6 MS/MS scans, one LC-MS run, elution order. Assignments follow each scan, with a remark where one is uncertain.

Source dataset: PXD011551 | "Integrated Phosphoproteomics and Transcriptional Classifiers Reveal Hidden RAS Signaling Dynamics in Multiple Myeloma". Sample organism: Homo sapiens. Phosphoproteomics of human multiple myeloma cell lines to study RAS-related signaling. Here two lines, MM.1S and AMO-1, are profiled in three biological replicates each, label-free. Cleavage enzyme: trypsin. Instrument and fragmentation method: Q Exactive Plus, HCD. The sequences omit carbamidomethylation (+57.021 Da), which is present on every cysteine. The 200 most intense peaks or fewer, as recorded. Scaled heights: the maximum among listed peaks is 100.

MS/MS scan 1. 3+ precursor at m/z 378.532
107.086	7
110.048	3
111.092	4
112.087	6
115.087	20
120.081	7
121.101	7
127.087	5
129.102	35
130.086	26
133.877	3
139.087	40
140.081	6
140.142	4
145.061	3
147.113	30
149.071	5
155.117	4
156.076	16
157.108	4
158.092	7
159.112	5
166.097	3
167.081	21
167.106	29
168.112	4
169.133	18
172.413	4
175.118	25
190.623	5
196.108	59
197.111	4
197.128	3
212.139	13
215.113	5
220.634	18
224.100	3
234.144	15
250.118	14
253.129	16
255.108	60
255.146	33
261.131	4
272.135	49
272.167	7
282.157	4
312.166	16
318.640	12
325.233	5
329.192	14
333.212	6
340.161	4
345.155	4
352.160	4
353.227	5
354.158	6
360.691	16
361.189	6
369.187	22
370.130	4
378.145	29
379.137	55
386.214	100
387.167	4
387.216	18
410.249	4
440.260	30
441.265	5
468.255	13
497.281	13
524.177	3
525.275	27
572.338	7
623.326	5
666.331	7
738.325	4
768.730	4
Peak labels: none made
Candidate sequences: no peptide assigned

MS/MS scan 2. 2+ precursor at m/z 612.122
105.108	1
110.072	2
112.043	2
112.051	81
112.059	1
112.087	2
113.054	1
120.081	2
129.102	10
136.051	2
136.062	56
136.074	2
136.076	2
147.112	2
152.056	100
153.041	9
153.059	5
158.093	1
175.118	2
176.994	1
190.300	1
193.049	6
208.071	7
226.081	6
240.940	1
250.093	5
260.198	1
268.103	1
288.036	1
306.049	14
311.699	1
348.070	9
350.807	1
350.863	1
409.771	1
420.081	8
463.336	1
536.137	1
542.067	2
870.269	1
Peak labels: none made
Candidate sequences: no peptide assigned

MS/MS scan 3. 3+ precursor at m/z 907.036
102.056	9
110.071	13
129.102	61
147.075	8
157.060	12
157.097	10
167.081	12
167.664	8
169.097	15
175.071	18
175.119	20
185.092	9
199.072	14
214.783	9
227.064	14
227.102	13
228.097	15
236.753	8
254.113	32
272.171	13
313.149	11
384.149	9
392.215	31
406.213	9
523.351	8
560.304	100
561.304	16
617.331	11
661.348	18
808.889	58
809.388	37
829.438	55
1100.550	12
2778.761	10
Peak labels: 392.215: y4, 560.304: y6, 661.348: y7, 829.438: y9, 1100.550: y12, 175.071: b2, 129.102: y1-H2O, 406.213: y9-H2O²⁺, 157.060: b2-H2O, 147.075: a2, 157.097: internal-PS-CO, 167.081: internal-PS-H2O, 169.097: internal-PA, 185.092: internal-PS, 313.149: internal-PASG, 110.071: immonium H, 561.304: y6 isotope
Candidate sequences:
  SSSSASQSNHSCTS[+79.9663]MPSSPATPASGTK, 15%
  SSSSAS[+79.9663]QSNHSCTSMPSSPATPASGTK, 10%
  SSSS[+79.9663]ASQSNHSCTSMPSSPATPASGTK, 5%
  SSS[+79.9663]SASQSNHSCTSMPSSPATPASGTK, 5%
  something unlisted, 65%
The peaks do not settle the modification site.

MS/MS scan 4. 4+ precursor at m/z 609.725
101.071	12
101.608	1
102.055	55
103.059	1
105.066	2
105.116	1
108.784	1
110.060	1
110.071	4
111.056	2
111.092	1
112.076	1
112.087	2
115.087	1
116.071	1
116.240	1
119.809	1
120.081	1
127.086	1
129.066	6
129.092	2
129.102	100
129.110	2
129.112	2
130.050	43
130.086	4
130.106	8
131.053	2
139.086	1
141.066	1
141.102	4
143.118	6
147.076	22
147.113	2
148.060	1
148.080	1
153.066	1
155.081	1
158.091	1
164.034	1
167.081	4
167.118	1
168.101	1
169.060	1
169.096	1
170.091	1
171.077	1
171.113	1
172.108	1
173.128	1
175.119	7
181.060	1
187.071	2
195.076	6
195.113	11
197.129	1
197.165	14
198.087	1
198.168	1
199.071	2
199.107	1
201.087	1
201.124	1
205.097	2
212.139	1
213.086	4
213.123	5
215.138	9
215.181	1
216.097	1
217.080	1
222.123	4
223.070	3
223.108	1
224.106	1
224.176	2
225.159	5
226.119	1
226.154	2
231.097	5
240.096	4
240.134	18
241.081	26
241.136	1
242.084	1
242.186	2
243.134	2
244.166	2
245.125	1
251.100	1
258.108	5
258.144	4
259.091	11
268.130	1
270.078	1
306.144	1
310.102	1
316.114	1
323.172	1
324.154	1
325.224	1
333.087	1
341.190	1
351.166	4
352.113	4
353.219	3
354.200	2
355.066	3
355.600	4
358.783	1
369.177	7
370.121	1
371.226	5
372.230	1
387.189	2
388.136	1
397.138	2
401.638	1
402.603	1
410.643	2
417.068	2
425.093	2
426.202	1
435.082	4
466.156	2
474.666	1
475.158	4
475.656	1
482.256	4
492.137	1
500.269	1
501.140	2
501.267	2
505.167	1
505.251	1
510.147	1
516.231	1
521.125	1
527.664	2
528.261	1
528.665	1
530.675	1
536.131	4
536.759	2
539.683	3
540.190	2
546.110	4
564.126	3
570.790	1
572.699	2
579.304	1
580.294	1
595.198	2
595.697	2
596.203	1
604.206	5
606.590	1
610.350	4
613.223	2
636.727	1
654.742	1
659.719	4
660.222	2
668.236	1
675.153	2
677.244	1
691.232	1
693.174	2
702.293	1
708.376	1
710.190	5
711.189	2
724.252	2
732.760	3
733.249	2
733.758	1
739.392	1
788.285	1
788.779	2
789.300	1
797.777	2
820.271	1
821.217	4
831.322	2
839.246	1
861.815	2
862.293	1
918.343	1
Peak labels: none made
Candidate sequences: no peptide assigned

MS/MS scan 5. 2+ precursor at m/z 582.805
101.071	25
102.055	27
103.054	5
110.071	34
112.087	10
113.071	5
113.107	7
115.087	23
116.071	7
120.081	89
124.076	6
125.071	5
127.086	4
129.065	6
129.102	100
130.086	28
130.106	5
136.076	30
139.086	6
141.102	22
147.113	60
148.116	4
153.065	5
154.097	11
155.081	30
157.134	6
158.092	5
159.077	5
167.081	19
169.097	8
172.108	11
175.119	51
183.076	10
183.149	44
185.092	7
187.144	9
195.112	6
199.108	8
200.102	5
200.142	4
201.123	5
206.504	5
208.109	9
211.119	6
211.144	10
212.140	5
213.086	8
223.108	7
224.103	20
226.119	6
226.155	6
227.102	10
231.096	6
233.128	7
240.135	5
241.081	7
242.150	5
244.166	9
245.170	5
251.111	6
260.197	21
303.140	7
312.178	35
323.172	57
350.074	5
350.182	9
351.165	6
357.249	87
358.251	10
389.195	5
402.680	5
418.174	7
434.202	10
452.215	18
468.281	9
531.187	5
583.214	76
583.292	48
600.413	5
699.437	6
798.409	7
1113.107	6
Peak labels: 147.113: y1, 260.197: y2, 357.249: y3, 699.437: y6, 200.102: b2, 129.102: y1-H2O, 130.086: y1-NH3, 468.281: y4-NH3, 183.076: b2-NH3, 350.074: b3-NH3, 101.071: a1, 172.108: a2, 130.106: y1-H2O isotope, 148.116: y1 isotope, 358.251: y3 isotope
Candidate sequences:
  QAS[+79.9663]VTLQPLK, 80%
  something unlisted, 20%

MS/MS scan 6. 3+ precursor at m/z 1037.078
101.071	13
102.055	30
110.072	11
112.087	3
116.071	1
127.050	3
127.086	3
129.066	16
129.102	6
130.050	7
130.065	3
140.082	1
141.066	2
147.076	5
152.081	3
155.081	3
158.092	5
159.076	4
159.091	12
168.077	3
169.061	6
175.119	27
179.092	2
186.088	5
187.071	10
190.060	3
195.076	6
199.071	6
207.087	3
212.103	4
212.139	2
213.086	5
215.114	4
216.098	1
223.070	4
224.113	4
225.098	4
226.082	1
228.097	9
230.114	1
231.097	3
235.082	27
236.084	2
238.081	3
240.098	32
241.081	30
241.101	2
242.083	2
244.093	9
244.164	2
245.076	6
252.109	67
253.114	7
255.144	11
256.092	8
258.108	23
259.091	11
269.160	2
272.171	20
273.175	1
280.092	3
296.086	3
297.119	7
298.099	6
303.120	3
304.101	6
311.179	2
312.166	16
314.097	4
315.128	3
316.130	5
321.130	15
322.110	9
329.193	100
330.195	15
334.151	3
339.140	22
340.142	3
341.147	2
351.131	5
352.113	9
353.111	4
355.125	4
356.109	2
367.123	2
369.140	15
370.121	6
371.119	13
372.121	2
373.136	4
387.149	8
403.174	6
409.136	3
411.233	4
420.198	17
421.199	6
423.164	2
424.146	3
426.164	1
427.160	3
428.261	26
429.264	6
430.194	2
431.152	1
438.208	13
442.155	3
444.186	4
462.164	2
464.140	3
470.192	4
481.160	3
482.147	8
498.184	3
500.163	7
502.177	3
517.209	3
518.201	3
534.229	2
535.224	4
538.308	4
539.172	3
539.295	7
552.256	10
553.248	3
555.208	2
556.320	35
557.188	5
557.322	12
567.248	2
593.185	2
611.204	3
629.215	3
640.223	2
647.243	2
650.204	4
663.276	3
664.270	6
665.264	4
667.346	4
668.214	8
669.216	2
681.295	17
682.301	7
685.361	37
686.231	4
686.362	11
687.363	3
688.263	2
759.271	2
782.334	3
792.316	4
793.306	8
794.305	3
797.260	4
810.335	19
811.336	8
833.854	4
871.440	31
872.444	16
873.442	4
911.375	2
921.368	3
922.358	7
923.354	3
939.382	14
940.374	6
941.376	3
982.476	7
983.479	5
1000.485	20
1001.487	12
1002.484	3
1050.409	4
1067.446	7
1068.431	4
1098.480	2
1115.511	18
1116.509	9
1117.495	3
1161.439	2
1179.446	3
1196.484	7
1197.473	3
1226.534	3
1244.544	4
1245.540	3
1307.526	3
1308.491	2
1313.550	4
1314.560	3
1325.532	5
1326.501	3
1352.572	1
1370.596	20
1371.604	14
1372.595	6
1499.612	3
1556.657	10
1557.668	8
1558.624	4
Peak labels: none made
Candidate sequences: unidentified